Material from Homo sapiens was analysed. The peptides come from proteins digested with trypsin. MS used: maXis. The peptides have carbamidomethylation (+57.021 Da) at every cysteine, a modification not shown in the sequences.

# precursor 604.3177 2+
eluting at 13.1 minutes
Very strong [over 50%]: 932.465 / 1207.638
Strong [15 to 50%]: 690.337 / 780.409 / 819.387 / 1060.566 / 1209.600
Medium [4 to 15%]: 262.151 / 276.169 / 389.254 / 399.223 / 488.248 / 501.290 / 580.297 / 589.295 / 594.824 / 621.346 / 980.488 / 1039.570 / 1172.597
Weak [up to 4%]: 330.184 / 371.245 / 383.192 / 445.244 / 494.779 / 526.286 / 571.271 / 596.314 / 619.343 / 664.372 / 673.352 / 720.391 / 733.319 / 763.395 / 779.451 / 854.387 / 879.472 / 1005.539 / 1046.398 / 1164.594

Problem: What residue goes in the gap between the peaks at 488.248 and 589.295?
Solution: Observed difference: 101.047. Matching residue: threonine (T). Residue mass: 101.048.

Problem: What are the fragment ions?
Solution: y2 +SR = 262.151, y4 +PE = 488.248, y5 +T = 589.295, y6 +T = 690.337, y7 +E = 819.387, y8 +I = 932.465, y9 +K = 1060.566, b2 +FK = 276.169, b3 +I = 389.254, b5 +ET = 619.343, b6 +T = 720.391, b3-H2O = 371.245

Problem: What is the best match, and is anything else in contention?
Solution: FKIETTPESR
Est. probability: 99%

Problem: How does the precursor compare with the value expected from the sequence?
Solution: theoretical_mz=604.3195; error=-3.0 ppm.

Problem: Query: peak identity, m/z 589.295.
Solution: The ion observed at m/z 589.295 is y5. It represents the last 5 residues (TPESR), charge 1+.

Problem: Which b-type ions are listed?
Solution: b2, b3, b5 and b6.